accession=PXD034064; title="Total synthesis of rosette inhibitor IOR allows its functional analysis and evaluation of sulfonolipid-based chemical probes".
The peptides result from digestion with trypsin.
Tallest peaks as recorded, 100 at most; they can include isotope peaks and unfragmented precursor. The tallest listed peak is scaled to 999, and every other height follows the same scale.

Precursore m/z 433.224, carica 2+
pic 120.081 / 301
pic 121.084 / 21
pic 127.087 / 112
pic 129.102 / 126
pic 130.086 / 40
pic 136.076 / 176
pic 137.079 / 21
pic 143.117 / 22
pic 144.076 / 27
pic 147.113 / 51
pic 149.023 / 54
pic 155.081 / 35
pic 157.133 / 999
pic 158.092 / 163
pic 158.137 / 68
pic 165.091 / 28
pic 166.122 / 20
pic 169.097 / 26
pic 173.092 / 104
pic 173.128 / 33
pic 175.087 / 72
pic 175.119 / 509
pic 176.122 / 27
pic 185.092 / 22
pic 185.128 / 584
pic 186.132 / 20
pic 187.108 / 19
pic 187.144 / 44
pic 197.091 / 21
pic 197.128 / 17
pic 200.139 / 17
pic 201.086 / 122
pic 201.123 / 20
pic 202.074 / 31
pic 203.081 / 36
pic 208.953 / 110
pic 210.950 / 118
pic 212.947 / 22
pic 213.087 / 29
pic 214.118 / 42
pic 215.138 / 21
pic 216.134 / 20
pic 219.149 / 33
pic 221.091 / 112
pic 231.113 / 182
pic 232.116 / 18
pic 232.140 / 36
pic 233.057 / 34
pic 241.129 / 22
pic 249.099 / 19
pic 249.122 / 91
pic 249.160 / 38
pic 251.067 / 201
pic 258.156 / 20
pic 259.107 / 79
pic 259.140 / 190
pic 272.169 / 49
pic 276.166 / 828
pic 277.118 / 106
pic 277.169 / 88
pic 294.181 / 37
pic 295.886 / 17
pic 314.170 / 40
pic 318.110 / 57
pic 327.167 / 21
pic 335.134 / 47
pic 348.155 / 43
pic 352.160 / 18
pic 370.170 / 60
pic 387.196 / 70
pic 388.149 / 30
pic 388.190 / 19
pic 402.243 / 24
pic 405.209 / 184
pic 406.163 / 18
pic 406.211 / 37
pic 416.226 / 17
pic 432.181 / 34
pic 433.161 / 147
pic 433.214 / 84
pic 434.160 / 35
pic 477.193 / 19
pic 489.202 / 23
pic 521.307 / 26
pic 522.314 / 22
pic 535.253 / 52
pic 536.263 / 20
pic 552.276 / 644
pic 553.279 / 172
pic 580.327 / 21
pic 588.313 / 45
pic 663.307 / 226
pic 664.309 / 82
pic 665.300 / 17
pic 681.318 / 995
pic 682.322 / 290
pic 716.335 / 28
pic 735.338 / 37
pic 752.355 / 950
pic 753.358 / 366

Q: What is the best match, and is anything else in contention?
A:
1. LAEFETR 0.99

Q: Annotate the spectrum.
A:
- immonium F, 120.081
- immonium F 13C, 121.084
- a2, 157.133
- y1-NH3, 158.092
- a2 13C, 158.137
- internal AE-CO, 173.092
- y1, 175.119
- y1 13C, 176.122
- b2, 185.128
- b2 13C, 186.132
- internal AE, 201.086
- internal EF-CO, 249.122
- y2-H2O, 258.156
- internal EF-H2O, 259.107
- y2-NH3, 259.140
- y2, 276.166
- internal EF, 277.118
- y2 13C, 277.169
- b3, 314.170
- internal AEF, 348.155
- y3-H2O, 387.196
- internal EFE-H2O, 388.149
- y3, 405.209
- internal EFE, 406.163
- y3 13C, 406.211
- internal AEFE, 477.193
- y4-NH3, 535.253
- y4, 552.276
- y4 13C, 553.279
- y5-H2O, 663.307
- y5-H2O 13C, 664.309
- y5, 681.318
- y5 13C, 682.322
- y6, 752.355
- y6 13C, 753.358

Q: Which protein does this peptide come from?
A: PCI domain-containing protein (PTSG_10905, F2URC3, Salpingoeca rosetta), residues 831 to 837.